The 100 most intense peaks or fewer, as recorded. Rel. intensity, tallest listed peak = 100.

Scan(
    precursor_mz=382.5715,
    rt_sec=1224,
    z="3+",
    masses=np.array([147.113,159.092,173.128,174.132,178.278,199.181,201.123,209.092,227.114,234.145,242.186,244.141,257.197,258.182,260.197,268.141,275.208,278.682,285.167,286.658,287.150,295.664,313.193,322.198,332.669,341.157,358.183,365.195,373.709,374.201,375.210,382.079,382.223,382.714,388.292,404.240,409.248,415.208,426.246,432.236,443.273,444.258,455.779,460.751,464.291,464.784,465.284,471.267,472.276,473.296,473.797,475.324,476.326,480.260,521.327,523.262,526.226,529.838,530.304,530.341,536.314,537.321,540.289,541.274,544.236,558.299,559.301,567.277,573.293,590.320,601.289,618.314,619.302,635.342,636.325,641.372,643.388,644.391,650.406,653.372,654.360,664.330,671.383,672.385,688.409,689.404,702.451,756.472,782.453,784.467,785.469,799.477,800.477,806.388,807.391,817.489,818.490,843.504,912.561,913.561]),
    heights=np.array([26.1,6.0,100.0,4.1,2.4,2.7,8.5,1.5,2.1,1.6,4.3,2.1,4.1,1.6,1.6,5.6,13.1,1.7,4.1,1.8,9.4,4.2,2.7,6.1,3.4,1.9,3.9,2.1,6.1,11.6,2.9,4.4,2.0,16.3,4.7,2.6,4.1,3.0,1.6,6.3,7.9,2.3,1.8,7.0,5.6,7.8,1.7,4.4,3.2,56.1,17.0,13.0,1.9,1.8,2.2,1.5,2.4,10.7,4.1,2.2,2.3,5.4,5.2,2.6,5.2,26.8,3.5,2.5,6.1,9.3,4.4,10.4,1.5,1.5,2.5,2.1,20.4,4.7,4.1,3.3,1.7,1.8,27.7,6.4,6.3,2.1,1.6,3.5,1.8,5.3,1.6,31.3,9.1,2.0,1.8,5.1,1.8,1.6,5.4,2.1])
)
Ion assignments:
* 147.113 = y1 +K
* 275.208 = y2 +K
* 388.292 = y3 +L
* 475.324 = y4 +S
* 702.451 = y6 +NI
* 473.296 = y8++ +SR
* 529.838 = y9++ +L
* 201.123 = b2 +SL
* 444.258 = b4 +SR
* 558.299 = b5 +N
* 671.383 = b6 +I
* 257.197 = y2-H2O
* 258.182 = y2-NH3
* 464.291 = y8-H2O++
* 464.784 = y8-NH3++
* 521.327 = y9-NH3++
* 426.246 = b4-H2O
* 540.289 = b5-H2O
* 541.274 = b5-NH3
* 653.372 = b6-H2O
* 654.360 = b6-NH3
* 173.128 = a2
* 530.304 = a5
* 643.388 = a6
* 242.186 = int. LK
* 244.141 = int. SR
* 358.183 = int. SRN
* 471.267 = int. LSRN
* 174.132 = a2 M+1
* 465.284 = y8-NH3++ M+1
* 473.797 = y8++ M+1
* 476.326 = y4 M+1
* 530.341 = y9++ M+1
* 559.301 = b5 M+1
* 644.391 = a6 M+1
* 672.385 = b6 M+1
Peptide call: SLSRNISLKK (very strong, 99%)
PTMs: none; Explained intensity: 59%; Cleavages seen: 8 of 9; Protein: NHS-like protein 1 (NHSL1, Q5SYE7); Position in protein: 662-671; Organism: Homo sapiens; Measured neutral mass: 1144.693 Da; Residues whose order the peaks leave open: S3-R4

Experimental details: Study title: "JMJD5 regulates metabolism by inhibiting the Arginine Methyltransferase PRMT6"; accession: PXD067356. Organisms in this study: Homo sapiens and Mus musculus. Sample details: genotype: JMJD5 catalytically dead mutant. Proteins were digested with trypsin. Acquired on Orbitrap Fusion Lumos with HCD.